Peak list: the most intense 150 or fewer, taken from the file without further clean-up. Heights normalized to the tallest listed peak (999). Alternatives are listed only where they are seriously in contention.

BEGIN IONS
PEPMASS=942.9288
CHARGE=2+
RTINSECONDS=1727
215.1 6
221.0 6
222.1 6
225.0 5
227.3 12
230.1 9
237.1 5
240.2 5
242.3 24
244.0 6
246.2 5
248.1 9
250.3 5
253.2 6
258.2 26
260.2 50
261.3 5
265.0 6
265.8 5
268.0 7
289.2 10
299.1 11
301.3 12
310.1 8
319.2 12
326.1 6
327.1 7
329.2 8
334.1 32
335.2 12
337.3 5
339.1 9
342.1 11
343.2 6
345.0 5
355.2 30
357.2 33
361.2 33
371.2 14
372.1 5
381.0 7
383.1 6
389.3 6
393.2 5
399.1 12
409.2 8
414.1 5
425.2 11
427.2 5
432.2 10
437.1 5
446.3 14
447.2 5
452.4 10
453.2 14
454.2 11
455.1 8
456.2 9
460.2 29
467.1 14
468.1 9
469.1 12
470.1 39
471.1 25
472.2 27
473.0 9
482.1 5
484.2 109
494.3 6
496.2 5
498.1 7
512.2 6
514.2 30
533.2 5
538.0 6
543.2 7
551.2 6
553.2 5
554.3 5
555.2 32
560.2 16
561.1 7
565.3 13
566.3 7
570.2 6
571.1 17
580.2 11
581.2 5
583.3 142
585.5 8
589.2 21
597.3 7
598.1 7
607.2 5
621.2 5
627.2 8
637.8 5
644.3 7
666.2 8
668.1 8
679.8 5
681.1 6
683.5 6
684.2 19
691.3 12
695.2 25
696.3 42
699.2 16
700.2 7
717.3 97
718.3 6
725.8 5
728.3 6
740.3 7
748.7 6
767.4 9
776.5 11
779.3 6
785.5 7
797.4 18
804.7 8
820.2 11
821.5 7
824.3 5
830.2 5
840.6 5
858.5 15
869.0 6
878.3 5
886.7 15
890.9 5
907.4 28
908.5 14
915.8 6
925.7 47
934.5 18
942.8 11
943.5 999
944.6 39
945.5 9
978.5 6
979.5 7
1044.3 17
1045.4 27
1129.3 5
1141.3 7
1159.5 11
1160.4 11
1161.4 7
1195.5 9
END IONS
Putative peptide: IGYYTQDHSEMNGELK, probability 0.99
Theoretical neutral mass: 1883.8360 Da
Precursor error: +3.7 ppm
Backbone bonds with an ion: 10 of 15
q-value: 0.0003
From protein: Uncharacterized ABC transporter ATP-binding protein YfmR (yfmR, O06476)
Protein positions: 383-398
Protein's organism: Bacillus subtilis
Order taken from the database: G2-Y3, Y4-Q6, S9-E10, L15-K16
Interpreted peaks:
y2 260.2
b3 334.1
y8 907.4
y2-H2O 242.3
y9 1044.3
y5 560.2
y15(2+) 886.7
y8 iso1 908.5
y3-H2O 371.2
y4 446.3
y6 691.3
a4 469.1
y10 1159.5
y5 iso1 561.1
b8 978.5
y3 389.3
b7-NH3 824.3
y4 iso1 447.2
y3-H2O iso1 372.1

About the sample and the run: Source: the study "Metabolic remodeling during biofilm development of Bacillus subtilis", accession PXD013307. The sample originates from Bacillus subtilis subsp. subtilis NCIB 3610 = ATCC 6051 = DSM 10. Recorded for this sample: strain: NCIB 3610; material: pellicle biofilm cells; time: 32 h. Protein digestion was performed with trypsin. Which fragmentation method? HCD. Fragment masses are of low resolution, good to about 0.5 m/z.